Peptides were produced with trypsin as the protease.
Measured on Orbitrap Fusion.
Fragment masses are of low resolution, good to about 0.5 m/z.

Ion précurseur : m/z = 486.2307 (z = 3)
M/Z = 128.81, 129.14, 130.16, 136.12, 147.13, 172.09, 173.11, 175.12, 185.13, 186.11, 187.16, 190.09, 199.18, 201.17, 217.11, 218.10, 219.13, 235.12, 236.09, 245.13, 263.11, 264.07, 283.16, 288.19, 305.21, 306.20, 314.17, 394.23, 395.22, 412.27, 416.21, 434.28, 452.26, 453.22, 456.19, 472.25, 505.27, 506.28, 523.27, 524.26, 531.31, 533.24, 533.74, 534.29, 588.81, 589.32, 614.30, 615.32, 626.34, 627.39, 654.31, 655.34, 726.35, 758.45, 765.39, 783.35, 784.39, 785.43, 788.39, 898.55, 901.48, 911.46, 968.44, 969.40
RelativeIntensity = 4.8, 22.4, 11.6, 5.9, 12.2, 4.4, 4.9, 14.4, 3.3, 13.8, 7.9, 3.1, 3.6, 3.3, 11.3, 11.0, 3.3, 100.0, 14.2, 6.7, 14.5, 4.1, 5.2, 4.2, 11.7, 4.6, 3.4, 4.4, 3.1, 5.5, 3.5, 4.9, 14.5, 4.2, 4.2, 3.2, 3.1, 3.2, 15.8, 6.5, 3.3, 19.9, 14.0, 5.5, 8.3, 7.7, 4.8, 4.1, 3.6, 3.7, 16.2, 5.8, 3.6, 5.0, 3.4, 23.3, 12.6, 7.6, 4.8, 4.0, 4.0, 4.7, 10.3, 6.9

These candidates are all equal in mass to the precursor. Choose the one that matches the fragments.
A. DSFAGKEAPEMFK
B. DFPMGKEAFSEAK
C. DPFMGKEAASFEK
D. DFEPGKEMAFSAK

Answer: D
For the b and y ions, the match counts are 4 for A, 5 for B, 2 for C and 12 for D.

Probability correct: 99%
Peak annotations:
- a2, 235.12
- y7, 783.35
- y1-H2O, 129.14
- y10++, 533.24
- y6, 654.31
- y5, 523.27
- y4, 452.26
- b2, 263.11
- y7 isotope, 784.39
- y1, 147.13
- y3, 305.21
- y2, 218.10
- y9, 968.44
- y11-H2O++, 588.81
- y9 isotope, 969.40
- y6 isotope, 655.34
- y4-H2O, 434.28
- y8, 911.46
- y4 isotope, 453.22
- y8++, 456.19
- y3-NH3, 288.19
- y7-H2O, 765.39
- y5-NH3, 506.28
- y5-H2O, 505.27